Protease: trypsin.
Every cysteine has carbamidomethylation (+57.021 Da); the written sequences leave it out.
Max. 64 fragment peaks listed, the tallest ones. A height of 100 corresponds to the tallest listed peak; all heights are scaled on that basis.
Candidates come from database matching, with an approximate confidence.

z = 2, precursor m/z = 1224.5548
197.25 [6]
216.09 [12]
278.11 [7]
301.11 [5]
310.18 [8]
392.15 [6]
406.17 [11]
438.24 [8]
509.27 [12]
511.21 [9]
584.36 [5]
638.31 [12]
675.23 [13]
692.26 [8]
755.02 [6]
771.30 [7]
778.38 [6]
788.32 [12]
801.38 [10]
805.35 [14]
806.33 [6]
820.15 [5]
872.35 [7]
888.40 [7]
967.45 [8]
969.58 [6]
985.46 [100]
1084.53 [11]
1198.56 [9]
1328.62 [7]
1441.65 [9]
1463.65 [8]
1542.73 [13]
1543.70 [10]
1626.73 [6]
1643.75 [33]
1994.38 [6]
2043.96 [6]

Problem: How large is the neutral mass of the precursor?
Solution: Computed: 2447.095 Da. Method: (m/z − 1.00728) × 2.

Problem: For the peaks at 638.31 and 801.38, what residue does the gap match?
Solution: The separation is 163.07, consistent with tyrosine (Y) at residue mass 163.06.

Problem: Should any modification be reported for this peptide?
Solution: Modifications to report: none.

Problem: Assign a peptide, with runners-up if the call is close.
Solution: NYQDGNITTNENVPSYEAQYK - 0.99

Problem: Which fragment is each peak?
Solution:
- y8, 985.46
- y14, 1643.75
- b7, 805.35
- y13, 1542.73
- b6-NH3, 675.23
- y4, 509.27
- y5, 638.31
- b7-NH3, 788.32
- y9, 1084.53
- b3, 406.17
- y6, 801.38
- y10, 1198.56
- y12, 1441.65
- b6, 692.26
- b13, 1463.65
- y2, 310.18
- y3, 438.24
- y8-H2O, 967.45
- y7, 888.40
- b2, 278.11
- y14-NH3, 1626.73
- internal-QDG, 301.11

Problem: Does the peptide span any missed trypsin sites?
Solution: No, none.

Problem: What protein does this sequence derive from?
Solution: Lipoprotein (lpl2_3, A0A380EDR7), residues 194 to 214; the same sequence is also encoded elsewhere (other genes: 2).

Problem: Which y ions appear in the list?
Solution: y2, y3, y4, y5, y6, y7, y8, y9, y10, y12, y13 and y14.

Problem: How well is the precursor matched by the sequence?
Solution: Error in ppm: +3.0 (calculated m/z 1224.5511).